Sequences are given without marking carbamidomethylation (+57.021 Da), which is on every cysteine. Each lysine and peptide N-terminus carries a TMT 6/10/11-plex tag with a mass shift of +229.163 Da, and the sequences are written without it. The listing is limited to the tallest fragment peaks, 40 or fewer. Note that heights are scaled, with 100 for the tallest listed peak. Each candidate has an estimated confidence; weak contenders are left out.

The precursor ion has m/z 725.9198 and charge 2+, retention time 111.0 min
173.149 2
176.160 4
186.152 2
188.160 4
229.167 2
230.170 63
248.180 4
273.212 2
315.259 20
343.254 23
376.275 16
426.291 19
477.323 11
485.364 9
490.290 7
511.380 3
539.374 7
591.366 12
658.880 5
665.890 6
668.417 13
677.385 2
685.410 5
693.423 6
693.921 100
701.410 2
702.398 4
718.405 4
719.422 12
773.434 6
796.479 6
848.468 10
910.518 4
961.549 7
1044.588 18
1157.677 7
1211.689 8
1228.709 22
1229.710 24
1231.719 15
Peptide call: LM[+15.9949]IEQNTK, very high
Chemical formula: C57[13C]8H113N13[15N]2O19S | Theoretical neutral mass: 1449.8267 Da | Matched intensity: 71% | Bonds covered: 7 of 7 | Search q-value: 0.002 | Source protein: Alpha-1-antitrypsin (SERPINA1, P01009) | Species: Homo sapiens | Observed mass: 1449.825 Da | Termini: one end was not made by the enzyme | Order taken from the database: none
Peak identities:
whole tag: 230.170
a1: 315.259
b1: 343.254
y1: 376.275
b2-CH4SO: 426.291
y2: 477.323
b2: 490.290
b3-CH4SO: 539.374
y3: 591.366
b4-CH4SO: 668.417
parent-CH4SO++: 693.921
y4-H2O: 701.410
y4-NH3: 702.398
y4: 719.422
b5-CH4SO: 796.479
y5: 848.468
b6-CH4SO: 910.518
y6: 961.549
y7-CH4SO: 1044.588

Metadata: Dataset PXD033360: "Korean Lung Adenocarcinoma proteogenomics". Sampled organism(s): Homo sapiens. Recorded for this sample: material: lung tissue; clinical group: never-smoker lung adenocarcinoma without EGFR or ALK alteration; extract: tryptic peptides, high-pH reversed-phase fraction, global proteome; fraction: 3. Enzyme: trypsin. Note that the data were acquired on Q Exactive with HCD fragmentation.